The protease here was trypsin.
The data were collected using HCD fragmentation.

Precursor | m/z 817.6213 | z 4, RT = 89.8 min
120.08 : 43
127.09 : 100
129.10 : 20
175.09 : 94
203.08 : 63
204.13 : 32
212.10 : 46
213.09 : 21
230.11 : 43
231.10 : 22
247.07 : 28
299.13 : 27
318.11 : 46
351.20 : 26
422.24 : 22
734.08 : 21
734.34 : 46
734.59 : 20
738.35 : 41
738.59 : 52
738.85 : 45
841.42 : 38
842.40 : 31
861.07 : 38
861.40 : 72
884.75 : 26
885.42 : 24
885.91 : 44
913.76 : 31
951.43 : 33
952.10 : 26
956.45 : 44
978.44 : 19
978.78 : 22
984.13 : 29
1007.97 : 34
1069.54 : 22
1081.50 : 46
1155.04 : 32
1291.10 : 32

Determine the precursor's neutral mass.
(m/z − 1.00728) × 4 = 3266.456 Da.

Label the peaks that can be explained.
120.08 is imm F, 129.10 is y1-H2O, 175.09 is a2, 203.08 is b2, 204.13 is y2, 212.10 is PN internal, 213.09 is DP internal, 247.07 is MD internal, 299.13 is PNS internal, 318.11 is b3, 351.20 is y3, 422.24 is y4, 738.35 is y27⁴⁺, 738.59 is y27⁴⁺ iso1, 738.85 is y27⁴⁺ iso2, 841.42 is y8, 861.07 is y23³⁺, 861.40 is y23³⁺ iso1, 884.75 is y24³⁺, 885.91 is y16²⁺, 913.76 is y25³⁺, 951.43 is y17²⁺, 956.45 is y9, 984.13 is y27³⁺, 1007.97 is y18²⁺, 1069.54 is y10, 1081.50 is y19²⁺, 1155.04 is y20²⁺, 1291.10 is y23²⁺

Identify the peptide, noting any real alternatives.
AMDPNSAGSQFFIMHENSPHLDGQYAAFGK
Assignment confidence: confident